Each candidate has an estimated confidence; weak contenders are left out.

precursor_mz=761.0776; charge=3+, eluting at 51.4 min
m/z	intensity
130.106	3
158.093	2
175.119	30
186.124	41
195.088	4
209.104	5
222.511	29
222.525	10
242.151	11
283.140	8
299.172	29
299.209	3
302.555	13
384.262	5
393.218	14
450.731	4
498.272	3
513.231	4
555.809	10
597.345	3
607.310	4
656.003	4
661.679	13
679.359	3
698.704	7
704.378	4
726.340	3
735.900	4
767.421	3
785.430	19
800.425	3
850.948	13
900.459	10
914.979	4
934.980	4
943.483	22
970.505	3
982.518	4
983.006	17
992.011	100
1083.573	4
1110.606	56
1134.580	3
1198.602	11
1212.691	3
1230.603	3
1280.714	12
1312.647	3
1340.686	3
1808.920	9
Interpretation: LGKPGQTEITLKDDLPERDR
Confidence: 0.99
Error: +1.6 ppm
Explained intensity: 56%
Protein match: Protein TIC110, chloroplastic (KK1_005562, A0A151U0Y1)
Location: 684-703
Taxon: Cajanus cajan
Neutral mass: 2280.211 Da
Order not shown by the fragments: L1-G2, T10-D13, L15-D19
Peaks accounted for: y1 at 175.119, y6 at 785.430, y6^2 at 393.218, y7 at 900.459, y7^2 at 450.731, y11^2 at 679.359, y12^2 at 735.900, y13^2 at 800.425, y14^2 at 850.948, y15^2 at 914.979, y16^2 at 943.483, y17^2 at 992.011, y17^3 at 661.679, y18^3 at 704.378, b3 at 299.209, y1-17 at 158.093, y6-18 at 767.421, y11-17 at 1340.686, y16-17^2 at 934.980, y17-18^2 at 983.006, internal GK at 186.124, internal PGQ at 283.140, internal PGQTE at 513.231
Looks chimeric with: IQGIPHLRPAEYK (2+), giving b2 at 242.151, b3 at 299.172, y5 at 607.310, y9 at 1110.606, b11 at 1212.691, y11 at 1280.714

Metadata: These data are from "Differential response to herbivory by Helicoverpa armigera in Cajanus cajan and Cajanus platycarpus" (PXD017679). The sample originates from Cajanus cajan. Sample conditions: material: leaf. enzyme=trypsin. MS/MS acquired on Q Exactive HF.